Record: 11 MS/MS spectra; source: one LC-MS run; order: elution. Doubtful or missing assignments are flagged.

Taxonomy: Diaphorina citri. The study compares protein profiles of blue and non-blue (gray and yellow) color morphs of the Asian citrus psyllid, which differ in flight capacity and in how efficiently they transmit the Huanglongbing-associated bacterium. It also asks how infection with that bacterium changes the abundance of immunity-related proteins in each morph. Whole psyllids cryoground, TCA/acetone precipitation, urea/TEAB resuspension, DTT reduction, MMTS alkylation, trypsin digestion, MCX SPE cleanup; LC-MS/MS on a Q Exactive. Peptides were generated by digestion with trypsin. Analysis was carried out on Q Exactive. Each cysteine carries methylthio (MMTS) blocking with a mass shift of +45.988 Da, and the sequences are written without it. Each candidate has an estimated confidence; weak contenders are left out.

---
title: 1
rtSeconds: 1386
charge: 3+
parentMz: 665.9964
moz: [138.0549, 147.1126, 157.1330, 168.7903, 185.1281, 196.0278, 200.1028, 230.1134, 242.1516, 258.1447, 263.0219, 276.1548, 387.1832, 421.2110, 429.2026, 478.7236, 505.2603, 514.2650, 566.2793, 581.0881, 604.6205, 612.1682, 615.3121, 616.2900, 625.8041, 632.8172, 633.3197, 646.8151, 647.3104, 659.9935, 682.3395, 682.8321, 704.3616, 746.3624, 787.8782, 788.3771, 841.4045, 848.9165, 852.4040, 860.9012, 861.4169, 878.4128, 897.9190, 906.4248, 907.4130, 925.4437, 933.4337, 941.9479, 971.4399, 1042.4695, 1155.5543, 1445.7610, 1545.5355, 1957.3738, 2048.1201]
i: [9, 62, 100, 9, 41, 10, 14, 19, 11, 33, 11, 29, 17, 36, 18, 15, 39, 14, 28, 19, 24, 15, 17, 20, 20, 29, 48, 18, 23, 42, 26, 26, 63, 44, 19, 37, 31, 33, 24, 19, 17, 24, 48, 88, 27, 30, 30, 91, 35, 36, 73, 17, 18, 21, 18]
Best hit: LADELRAE(+14.02)QDHAQTQEK, possible, 50%; else LADELR(+14.02)AEQDHAQTQEK, unlikely, 15%; else LADE(+14.02)LRAEQDHAQTQEK, unlikely, 15%
Source protein: Myosin heavy chain, muscle-like (LOC103512418, A0A3Q0IZQ4); Observed mass: 1994.967 Da
Fragment matches for the first candidate:
* 147.1126 = y1
* 276.1548 = y2
* 505.2603 = y4
* 633.3197 = y5
* 704.3616 = y6
* 841.4045 = y7
* 421.2110 = y7++
* 478.7236 = y8++
* 848.9165 = y14++
* 566.2793 = y14+++
* 906.4248 = y15++
* 604.6205 = y15+++
* 941.9479 = y16++
* 185.1281 = b2
* 429.2026 = b4
* 1155.5543 = b10
* 646.8151 = b11++
* 682.3395 = b12++
* 746.3624 = b13++
* 925.4437 = b16++
* 258.1447 = y2-H2O
* 387.1832 = y3-NH3
* 615.3121 = y5-H2O
* 616.2900 = y5-NH3
* 897.9190 = y15-NH3++
* 933.4337 = y16-NH3++
* 787.8782 = b14-H2O++
* 788.3771 = b14-NH3++
* 852.4040 = b15-NH3++
* 157.1330 = a2
* 659.9935 = parent-H2O+++
* 200.1028 = int(AQ)
* 230.1134 = int(QT)
* 514.2650 = int(DELR)

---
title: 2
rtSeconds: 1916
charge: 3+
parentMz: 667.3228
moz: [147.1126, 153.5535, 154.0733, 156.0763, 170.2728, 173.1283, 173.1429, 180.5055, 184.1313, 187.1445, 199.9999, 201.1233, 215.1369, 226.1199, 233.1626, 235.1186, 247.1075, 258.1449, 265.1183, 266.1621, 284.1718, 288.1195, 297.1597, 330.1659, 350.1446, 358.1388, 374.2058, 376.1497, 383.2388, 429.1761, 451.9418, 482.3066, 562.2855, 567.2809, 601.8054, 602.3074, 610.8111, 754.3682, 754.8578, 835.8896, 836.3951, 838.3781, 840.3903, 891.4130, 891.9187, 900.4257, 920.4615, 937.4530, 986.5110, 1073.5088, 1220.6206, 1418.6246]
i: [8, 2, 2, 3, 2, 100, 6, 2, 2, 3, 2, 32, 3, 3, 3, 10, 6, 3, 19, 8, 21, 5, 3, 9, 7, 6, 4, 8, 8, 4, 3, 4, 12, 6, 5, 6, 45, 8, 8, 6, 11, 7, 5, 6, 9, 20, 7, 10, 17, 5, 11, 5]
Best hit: TVEYTADPHN(+0.98)GFNAVVHK, likely, 80%; else TVEYTADPHNGFN(+0.98)AVVHK, unlikely, 10%
Source protein: Cuticle protein 7-like (LOC103519424, A0A1S3DIR9); Observed mass: 1998.947 Da
Fragment matches for the first candidate:
* 147.1126 = y1
* 284.1718 = y2
* 383.2388 = y3
* 482.3066 = y4
* 986.5110 = y9
* 562.2855 = y10++
* 1220.6206 = y11
* 610.8111 = y11++
* 754.3682 = y14++
* 900.4257 = y16++
* 201.1233 = b2
* 330.1659 = b3
* 266.1621 = y2-H2O
* 891.4130 = y16-H2O++
* 173.1283 = a2
* 235.1186 = int(PH)
* 247.1075 = int(YT-H2O)
* 265.1183 = int(YT)
* 288.1195 = int(TAD)
* 350.1446 = int(DPH)
* 891.9187 = y16-H2O++ M+1

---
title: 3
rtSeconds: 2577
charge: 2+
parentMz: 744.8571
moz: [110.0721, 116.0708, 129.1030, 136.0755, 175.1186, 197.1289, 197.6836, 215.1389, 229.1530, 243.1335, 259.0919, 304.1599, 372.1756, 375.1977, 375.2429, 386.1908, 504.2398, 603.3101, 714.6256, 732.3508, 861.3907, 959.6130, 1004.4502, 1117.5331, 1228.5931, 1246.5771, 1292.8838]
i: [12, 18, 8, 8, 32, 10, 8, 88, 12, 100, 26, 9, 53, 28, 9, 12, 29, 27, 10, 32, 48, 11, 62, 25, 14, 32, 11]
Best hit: IEELE(+14.02)EEVEAER, probable, 90%
Elemental formula: C62H101N15O27; Precursor mass error: +0.3 ppm; Bonds covered: 10 of 11; Source protein: Myosin heavy chain, muscle-like (LOC103520899, A0A3Q0JGS7); Observed mass: 1487.700 Da
Fragment matches:
* 175.1186 = y1
* 304.1599 = y2
* 375.1977 = y3
* 504.2398 = y4
* 603.3101 = y5
* 732.3508 = y6
* 861.3907 = y7
* 1004.4502 = y8
* 1117.5331 = y9
* 1246.5771 = y10
* 243.1335 = b2
* 372.1756 = b3
* 215.1389 = a2
* 259.0919 = int(EE)
* 386.1908 = int(ELE(+14.02))

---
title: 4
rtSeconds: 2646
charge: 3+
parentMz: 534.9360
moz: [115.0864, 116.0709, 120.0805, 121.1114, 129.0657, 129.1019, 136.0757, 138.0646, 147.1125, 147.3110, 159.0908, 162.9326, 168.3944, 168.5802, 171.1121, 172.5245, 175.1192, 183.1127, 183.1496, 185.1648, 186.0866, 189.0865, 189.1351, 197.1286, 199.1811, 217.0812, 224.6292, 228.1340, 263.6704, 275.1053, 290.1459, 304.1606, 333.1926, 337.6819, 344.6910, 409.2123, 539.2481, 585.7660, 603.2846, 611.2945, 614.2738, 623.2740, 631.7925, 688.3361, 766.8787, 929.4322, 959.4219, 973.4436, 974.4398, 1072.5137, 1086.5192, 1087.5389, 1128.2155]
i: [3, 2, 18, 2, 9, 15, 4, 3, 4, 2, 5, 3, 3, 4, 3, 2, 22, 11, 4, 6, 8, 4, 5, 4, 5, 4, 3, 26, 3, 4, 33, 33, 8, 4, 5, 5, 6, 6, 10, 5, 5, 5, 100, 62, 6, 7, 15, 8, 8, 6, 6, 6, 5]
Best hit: AGVLGQMEELRDD(+14.02)R, unlikely, 25%; else AGVLGQMEELRD(+14.02)DR, unlikely, 25%; else AGVLGQMEELR(+14.02)DDR, unlikely, 25%; else AGVLGQMEE(+14.02)LRDDR, unlikely, 10%
Source protein: Myosin heavy chain, muscle-like (LOC103512418, A0A3Q0IZQ4); Observed mass: 1601.786 Da
Fragment matches for the first candidate:
* 175.1192 = y1
* 304.1606 = y2
* 344.6910 = y5++
* 409.2123 = y6++
* 539.2481 = y8++
* 603.2846 = y9++
* 631.7925 = y10++
* 688.3361 = y11++
* 129.0657 = b2
* 228.1340 = b3
* 929.4322 = y7-NH3
* 623.2740 = y10-NH3++
* 171.1121 = int(LG)
* 186.0866 = int(GQ)

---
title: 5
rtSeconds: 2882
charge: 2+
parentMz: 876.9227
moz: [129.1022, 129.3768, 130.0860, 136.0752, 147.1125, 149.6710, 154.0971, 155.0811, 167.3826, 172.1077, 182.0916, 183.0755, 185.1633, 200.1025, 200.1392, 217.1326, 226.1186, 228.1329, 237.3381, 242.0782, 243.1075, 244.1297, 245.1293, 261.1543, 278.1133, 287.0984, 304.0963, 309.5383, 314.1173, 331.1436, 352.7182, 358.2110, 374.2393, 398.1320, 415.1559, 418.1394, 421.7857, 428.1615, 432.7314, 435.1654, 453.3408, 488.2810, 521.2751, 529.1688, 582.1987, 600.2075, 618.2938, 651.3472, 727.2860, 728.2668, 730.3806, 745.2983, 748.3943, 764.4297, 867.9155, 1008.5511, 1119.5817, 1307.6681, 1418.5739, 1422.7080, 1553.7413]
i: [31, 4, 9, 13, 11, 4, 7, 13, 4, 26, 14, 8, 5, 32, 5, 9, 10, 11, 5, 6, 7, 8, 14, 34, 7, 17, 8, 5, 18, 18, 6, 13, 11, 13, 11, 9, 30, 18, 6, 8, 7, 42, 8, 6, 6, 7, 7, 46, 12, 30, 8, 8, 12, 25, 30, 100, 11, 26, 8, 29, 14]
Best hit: QAMN(+0.98)GNQPFLYNLNK, confident, 99%
Elemental formula: C77H117N21O24S; Precursor mass error: +0.4 ppm; Bonds covered: 10 of 14; Source protein: Allergen Cr-PI (LOC103514781, A0A1S4EI64); Observed mass: 1751.831 Da
Fragment matches:
* 147.1125 = y1
* 261.1543 = y2
* 374.2393 = y3
* 488.2810 = y4
* 651.3472 = y5
* 764.4297 = y6
* 1008.5511 = y8
* 1307.6681 = y11
* 1422.7080 = y12
* 1553.7413 = y13
* 200.1025 = b2
* 331.1436 = b3
* 745.2983 = b7
* 129.1022 = y1-H2O
* 130.0860 = y1-NH3
* 244.1297 = y2-NH3
* 1119.5817 = y9-NH3
* 182.0916 = b2-H2O
* 183.0755 = b2-NH3
* 314.1173 = b3-NH3
* 428.1615 = b4-H2O
* 600.2075 = b6-NH3
* 727.2860 = b7-H2O
* 728.2668 = b7-NH3
* 172.1077 = a2
* 867.9155 = parent-H2O++
* 200.1392 = int(NL-CO)
* 217.1326 = int(PF-CO)
* 226.1186 = int(QP)
* 228.1329 = int(NL)
* 243.1075 = int(NQ)
* 245.1293 = int(PF)
* 278.1133 = int(YN)
* 287.0984 = int(N(+0.98)GN)
* 304.0963 = int(MN(+0.98)G)
* 358.2110 = int(PFL)
* 415.1559 = int(N(+0.98)GNQ)
* 418.1394 = int(MN(+0.98)GN)
* 521.2751 = int(PFLY)
* 136.0752 = imm Y

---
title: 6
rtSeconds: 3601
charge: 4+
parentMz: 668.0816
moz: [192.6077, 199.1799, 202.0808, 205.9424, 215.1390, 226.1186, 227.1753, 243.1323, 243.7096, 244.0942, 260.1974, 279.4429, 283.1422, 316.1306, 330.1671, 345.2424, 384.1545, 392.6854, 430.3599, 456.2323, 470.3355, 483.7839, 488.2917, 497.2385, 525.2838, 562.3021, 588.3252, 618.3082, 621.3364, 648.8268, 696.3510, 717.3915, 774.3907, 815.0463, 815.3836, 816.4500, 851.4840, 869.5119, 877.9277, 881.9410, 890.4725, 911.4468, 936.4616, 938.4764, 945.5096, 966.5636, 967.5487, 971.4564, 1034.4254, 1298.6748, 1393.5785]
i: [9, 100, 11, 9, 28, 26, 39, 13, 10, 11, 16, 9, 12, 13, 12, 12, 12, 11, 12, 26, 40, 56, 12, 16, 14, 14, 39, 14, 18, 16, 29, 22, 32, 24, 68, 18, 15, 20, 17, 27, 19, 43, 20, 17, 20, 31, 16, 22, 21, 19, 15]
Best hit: LLSN(+0.98)GDKWESEIASNIHADHLYR, likely, 80%; else LLSNGDKWESEIASNIHADHLYR at M+1, unlikely, 5%
Source protein: NADH-ubiquinone oxidoreductase subunit 8 (LOC103508771, A0A1S4EB99); Observed mass: 2668.297 Da
Fragment matches for the first candidate:
* 588.3252 = y4
* 774.3907 = y6
* 911.4468 = y7
* 456.2323 = y7++
* 648.8268 = y11++
* 877.9277 = y15++
* 815.0463 = y21+++
* 227.1753 = b2
* 199.1799 = a2
* 330.1671 = int(SEI)

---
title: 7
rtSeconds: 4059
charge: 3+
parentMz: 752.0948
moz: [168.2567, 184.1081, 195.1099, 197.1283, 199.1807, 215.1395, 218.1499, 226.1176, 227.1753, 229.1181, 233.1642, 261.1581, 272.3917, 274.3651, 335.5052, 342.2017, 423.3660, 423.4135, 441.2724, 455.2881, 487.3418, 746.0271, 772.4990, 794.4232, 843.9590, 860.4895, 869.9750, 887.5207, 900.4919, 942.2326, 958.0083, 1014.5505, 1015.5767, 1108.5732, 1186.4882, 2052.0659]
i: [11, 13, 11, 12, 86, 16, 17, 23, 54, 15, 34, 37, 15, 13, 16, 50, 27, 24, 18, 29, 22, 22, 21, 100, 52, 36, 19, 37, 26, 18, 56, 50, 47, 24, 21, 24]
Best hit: ILIDLVN(+0.98)DDKVQDTLAALRK, likely, 80%
Observed mass: 2253.263 Da
Fragment matches:
* 487.3418 = y4
* 772.4990 = y7
* 887.5207 = y8
* 1015.5767 = y9
* 794.4232 = y14++
* 843.9590 = y15++
* 900.4919 = y16++
* 958.0083 = y17++
* 1014.5505 = y18++
* 227.1753 = b2
* 455.2881 = b4
* 199.1807 = a2
* 197.1283 = int(TL-H2O)
* 215.1395 = int(TL)
* 229.1181 = int(ID)
* 342.2017 = int(LID)
* 441.2724 = int(IDLV)

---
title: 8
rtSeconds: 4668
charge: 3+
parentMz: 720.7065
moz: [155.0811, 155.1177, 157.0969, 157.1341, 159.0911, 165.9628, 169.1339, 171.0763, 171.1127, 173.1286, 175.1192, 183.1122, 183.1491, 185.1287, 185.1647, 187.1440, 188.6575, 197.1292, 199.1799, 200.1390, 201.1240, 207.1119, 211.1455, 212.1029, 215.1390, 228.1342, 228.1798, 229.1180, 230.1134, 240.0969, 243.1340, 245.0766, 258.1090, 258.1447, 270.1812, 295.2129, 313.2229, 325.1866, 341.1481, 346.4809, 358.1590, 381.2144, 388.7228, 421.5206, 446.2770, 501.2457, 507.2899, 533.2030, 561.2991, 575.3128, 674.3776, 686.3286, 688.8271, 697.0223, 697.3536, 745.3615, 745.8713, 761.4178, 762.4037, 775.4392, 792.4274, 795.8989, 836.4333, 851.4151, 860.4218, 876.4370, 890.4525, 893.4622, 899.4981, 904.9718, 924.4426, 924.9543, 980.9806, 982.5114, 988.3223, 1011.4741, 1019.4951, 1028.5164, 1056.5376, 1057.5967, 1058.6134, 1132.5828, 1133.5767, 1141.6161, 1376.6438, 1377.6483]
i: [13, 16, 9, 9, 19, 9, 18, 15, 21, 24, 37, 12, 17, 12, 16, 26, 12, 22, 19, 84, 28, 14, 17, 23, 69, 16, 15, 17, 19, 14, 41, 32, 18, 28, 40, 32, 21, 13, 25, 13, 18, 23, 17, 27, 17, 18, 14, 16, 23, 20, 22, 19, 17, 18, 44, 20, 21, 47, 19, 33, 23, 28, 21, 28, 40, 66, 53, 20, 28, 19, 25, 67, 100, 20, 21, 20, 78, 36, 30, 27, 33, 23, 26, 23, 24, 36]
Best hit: AKLEQTLDELE(+14.02)DSLEREK, likely, 65%; else AKLEQTLDELED(+14.02)SLEREK, unlikely, 25%
Source protein: Myosin heavy chain, muscle-like (LOC103512418, A0A3Q0IZQ4); Observed mass: 2159.098 Da
Fragment matches for the first candidate:
* 561.2991 = y4
* 674.3776 = y5
* 761.4178 = y6
* 381.2144 = y6++
* 876.4370 = y7
* 1019.4951 = y8
* 1132.5828 = y9
* 1376.6438 = y11
* 688.8271 = y11++
* 745.3615 = y12++
* 795.8989 = y13++
* 924.4426 = y15++
* 980.9806 = y16++
* 697.0223 = y17+++
* 200.1390 = b2
* 313.2229 = b3
* 899.4981 = b8
* 1028.5164 = b9
* 1141.6161 = b10
* 258.1447 = y2-H2O
* 501.2457 = y8-H2O++
* 851.4151 = y14-NH3++
* 183.1122 = b2-NH3
* 295.2129 = b3-H2O
* 358.1590 = int(LDE)
* 697.3536 = y17+++ M+1
* 1133.5767 = y9 M+1
* 1377.6483 = y11 M+1

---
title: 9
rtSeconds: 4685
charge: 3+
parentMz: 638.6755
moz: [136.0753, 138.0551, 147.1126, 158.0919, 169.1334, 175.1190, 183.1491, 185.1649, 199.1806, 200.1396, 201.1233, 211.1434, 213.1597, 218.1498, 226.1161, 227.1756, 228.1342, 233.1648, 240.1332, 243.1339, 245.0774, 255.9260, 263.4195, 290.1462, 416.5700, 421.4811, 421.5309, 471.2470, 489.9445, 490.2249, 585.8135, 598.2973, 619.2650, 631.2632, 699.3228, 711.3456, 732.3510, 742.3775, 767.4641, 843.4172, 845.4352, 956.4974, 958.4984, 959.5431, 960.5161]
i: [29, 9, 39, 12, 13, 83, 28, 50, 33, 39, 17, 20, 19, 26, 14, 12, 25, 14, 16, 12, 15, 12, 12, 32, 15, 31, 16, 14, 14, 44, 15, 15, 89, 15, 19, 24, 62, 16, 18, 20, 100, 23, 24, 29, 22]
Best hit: LVTN(+0.98)GIEDLIILEAEDR, probable, 90%
Elemental formula: C83H140N20O31; Precursor mass error: +2.8 ppm; Bonds covered: 9 of 16; Observed mass: 1913.005 Da
Fragment matches:
* 175.1190 = y1
* 290.1462 = y2
* 490.2249 = y4
* 619.2650 = y5
* 732.3510 = y6
* 845.4352 = y7
* 213.1597 = b2
* 843.4172 = b8
* 956.4974 = b9
* 158.0919 = y1-NH3
* 471.2470 = y8-NH3++
* 185.1649 = a2
* 199.1806 = int(LI-CO)
* 201.1233 = int(VT)
* 227.1756 = int(LI)
* 243.1339 = int(IE)
* 245.0774 = int(ED)

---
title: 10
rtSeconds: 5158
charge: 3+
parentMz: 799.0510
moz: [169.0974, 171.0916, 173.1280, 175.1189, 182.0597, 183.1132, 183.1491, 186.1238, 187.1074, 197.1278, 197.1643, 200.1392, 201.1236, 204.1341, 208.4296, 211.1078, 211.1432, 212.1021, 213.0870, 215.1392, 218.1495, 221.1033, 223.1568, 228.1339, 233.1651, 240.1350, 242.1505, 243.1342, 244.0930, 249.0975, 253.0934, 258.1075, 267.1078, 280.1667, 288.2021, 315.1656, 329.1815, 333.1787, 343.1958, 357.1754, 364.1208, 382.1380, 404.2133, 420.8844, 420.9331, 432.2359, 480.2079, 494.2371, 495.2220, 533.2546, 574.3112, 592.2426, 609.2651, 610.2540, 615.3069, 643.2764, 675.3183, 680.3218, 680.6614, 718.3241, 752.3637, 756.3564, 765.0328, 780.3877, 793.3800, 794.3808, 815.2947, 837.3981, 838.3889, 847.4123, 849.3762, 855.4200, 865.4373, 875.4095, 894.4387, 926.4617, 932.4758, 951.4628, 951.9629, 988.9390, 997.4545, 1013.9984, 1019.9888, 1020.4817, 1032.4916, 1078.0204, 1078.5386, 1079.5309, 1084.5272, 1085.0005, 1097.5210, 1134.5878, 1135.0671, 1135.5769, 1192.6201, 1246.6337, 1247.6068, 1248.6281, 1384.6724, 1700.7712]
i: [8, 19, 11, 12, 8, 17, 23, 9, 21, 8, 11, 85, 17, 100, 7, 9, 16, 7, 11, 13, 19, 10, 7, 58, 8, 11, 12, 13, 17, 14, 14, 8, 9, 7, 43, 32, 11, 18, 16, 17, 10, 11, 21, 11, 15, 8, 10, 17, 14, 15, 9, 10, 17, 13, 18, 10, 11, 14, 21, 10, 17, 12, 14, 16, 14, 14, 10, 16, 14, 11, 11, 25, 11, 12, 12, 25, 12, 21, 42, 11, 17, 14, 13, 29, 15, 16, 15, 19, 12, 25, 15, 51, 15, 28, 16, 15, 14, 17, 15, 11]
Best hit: unknown
Observed mass: 2394.131 Da

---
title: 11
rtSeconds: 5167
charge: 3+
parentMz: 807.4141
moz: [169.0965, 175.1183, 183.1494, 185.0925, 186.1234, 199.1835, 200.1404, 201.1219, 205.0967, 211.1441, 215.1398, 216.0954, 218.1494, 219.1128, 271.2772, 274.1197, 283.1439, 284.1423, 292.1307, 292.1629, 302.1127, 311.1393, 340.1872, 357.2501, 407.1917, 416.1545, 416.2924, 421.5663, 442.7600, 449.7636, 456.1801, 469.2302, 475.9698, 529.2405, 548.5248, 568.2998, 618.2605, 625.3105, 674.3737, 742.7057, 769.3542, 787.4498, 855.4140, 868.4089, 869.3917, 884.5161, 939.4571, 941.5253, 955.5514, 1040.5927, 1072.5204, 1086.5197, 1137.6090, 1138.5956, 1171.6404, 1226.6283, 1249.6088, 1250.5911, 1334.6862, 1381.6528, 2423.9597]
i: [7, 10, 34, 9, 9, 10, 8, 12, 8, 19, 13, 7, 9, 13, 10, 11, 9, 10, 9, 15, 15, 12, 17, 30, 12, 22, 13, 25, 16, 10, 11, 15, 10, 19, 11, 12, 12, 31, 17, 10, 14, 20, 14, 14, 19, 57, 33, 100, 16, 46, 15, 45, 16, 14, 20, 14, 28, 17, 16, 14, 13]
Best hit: YDHLPE(+14.02)VAFYMVGPIEEVVAK, probable, 90%
Elemental formula: C114H170N24O32S; Precursor mass error: +2.9 ppm; Bonds covered: 14 of 20; Source protein: ATP synthase subunit beta (LOC103512041, A0A3Q0J398); Observed mass: 2419.220 Da
Fragment matches:
* 218.1494 = y2
* 416.2924 = y4
* 674.3737 = y6
* 787.4498 = y7
* 884.5161 = y8
* 442.7600 = y8++
* 941.5253 = y9
* 1040.5927 = y10
* 1171.6404 = y11
* 1334.6862 = y12
* 416.1545 = b3
* 529.2405 = b4
* 769.3542 = b6
* 868.4089 = b7
* 939.4571 = b8
* 1086.5197 = b9
* 1249.6088 = b10
* 200.1404 = y2-H2O
* 201.1219 = y2-NH3
* 183.1494 = int(LP-CO)
* 211.1441 = int(LP)
* 219.1128 = int(AF)
* 283.1439 = int(FY-CO)
* 311.1393 = int(FY)
* 340.1872 = int(PE(+14.02)V)
* 469.2302 = int(PIEE)
* 568.2998 = int(PIEEV)